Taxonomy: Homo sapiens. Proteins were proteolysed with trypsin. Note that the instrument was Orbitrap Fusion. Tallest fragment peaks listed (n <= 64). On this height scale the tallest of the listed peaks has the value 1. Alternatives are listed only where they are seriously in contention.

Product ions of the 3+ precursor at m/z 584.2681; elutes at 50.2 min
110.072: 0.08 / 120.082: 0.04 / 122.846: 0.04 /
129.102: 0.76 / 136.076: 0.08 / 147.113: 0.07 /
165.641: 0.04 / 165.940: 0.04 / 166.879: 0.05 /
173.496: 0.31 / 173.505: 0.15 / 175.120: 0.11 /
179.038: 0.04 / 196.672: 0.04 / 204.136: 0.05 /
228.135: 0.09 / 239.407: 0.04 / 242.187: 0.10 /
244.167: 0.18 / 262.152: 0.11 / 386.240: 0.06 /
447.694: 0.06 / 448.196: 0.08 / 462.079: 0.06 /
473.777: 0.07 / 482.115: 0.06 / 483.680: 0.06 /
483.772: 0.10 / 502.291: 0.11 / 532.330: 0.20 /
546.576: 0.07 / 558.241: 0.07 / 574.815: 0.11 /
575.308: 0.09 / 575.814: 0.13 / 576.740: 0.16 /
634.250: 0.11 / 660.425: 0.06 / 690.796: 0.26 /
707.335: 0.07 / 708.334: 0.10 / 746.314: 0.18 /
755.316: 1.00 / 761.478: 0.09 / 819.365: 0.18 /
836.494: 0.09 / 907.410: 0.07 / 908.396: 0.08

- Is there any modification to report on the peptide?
  Yes, it is modified: carboxymethylation on C8.

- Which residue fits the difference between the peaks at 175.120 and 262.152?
  A gap of 87.032 fits serine (S), residue mass 87.032.

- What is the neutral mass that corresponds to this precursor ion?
  1749.782 Da = 3 × (m/z − 1.00728).

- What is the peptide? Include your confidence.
  LKEIDEEC(+58.01)RGEESR [near certain]

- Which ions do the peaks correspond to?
  175.120: y1
242.187: b2
262.152: y2
447.694: y7++
546.576: y13+++
576.740: y9++
634.250: y10++
690.796: y11++
746.314: y12-H2O++
755.316: y12++
819.365: y13++